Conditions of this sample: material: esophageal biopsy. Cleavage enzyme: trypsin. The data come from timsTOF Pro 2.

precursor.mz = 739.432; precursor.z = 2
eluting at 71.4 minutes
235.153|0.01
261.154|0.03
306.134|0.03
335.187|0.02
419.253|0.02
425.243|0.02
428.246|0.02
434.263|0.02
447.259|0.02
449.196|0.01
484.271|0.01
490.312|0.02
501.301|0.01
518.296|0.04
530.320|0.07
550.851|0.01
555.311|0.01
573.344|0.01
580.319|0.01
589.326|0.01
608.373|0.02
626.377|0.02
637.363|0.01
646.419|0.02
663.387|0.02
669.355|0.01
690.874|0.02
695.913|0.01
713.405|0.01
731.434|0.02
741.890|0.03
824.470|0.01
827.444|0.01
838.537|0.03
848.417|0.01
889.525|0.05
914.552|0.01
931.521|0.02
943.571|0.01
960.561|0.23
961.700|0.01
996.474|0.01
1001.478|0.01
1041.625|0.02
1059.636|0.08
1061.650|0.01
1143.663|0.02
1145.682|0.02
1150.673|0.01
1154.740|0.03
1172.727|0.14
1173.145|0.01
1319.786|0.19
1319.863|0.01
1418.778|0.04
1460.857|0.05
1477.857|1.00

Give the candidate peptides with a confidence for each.
1. SAFLVADKVIVTSK (prob. 99%)

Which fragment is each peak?
335.19 y3, 434.26 y4, 646.42 y6, 889.53 y8, 960.56 y9, 1059.64 y10, 530.32 y10++, 1172.73 y11, 1319.79 y12, 695.91 y13++, 518.30 b5, 589.33 b6, 931.52 b9, 1143.66 b11, 1041.63 y10-H2O, 1477.86 parent

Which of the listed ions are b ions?
b5, b6, b9 and b11.

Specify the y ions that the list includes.
y3, y4, y6, y8, y9, y10, y11, y12 and y13.

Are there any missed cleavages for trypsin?
Yes, 1; the enzyme did not cut after K8.

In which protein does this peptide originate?
Endoplasmin (HSP90B1, P14625), residues 201 to 214.